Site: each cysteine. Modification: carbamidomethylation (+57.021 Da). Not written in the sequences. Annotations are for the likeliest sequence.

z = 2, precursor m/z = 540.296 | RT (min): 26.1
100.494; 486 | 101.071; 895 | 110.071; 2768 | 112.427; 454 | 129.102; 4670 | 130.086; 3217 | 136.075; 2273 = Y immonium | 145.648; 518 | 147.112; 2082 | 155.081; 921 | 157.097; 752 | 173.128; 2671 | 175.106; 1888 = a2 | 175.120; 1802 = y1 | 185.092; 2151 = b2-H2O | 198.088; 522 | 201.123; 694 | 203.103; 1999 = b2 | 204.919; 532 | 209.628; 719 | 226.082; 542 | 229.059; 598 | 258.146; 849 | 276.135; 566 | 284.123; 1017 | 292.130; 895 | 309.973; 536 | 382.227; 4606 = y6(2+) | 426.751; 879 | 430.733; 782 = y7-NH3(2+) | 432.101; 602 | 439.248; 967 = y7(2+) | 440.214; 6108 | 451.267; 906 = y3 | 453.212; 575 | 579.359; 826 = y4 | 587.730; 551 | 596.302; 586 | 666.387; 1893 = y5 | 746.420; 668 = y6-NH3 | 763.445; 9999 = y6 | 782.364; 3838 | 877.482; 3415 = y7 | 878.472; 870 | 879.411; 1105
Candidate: TTNPSKYIR
Assignment confidence: very strong, 99%
Could also be: n/a
Mods: none
Formula: C47H78N14O15
Share of listed intensity explained: 45%
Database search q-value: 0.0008
Taxon: Homo sapiens
Residues the ladder does not order: Y7-I8

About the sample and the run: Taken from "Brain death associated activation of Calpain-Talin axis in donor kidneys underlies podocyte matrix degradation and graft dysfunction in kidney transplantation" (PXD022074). Origin (species): Homo sapiens. Sample conditions: run type: fraction series; material: kidney cortex biopsy, pooled; fraction: gel slice 08. Cleaved with trypsin. Tandem mass spectra were obtained on Q Exactive HF.